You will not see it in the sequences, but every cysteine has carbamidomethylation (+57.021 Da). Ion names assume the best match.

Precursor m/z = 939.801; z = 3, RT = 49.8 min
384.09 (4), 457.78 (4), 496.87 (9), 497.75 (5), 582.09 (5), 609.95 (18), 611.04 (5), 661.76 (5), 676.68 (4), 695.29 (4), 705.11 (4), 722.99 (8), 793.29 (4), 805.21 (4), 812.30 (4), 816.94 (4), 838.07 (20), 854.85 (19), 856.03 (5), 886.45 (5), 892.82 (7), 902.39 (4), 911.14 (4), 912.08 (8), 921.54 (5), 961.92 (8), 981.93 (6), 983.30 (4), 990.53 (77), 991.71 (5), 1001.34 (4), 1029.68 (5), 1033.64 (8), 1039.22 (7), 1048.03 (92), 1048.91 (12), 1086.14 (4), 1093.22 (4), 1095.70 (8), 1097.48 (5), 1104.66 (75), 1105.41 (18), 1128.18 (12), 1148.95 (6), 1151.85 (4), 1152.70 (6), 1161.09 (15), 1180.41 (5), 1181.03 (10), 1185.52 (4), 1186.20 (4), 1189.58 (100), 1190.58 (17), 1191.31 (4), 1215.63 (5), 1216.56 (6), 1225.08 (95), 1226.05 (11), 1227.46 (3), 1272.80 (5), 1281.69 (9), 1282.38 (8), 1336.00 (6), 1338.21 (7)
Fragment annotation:
911.14,y16++
990.53,y18++ +GT
1048.03,y19++ +D
1161.09,y21++ +LL
1189.58,y22++ +G
1225.08,y23++ +A
1281.69,y24++ +I
496.87,b6
609.95,b7 +L
722.99,b8 +L
838.07,b9 +D
1336.00,b26++
705.11,b8-H2O
854.85,y15++ or y24+++
1104.66,y20++ or b22-H2O++
611.04,b7 13C
Proposed peptide: AALIAGLLDGTIDCIATDHAPHGEEEK, probability 99%
Modified residues: only the fixed ones | Formula: C120H193N33O43S | Calculated mass: 2816.3651 Da | Backbone bonds with an ion: 9 of 26 | From protein: Dihydroorotase (pyrC, A0A2T5IL28) | Location: 289-315 | Measured neutral mass: 2816.381 Da

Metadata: Organism: Trichococcus patagoniensis. Experimental condition: strain: DSM 18806T; material: cells; treatment: growth at 30 °C; extract: French press lysate, in-gel tryptic digest; fraction: gel slice b. The proteins were cleaved with trypsin. Note that the data were acquired on LTQ Orbitrap with CID fragmentation. Fragment masses are of low resolution, good to about 0.5 m/z.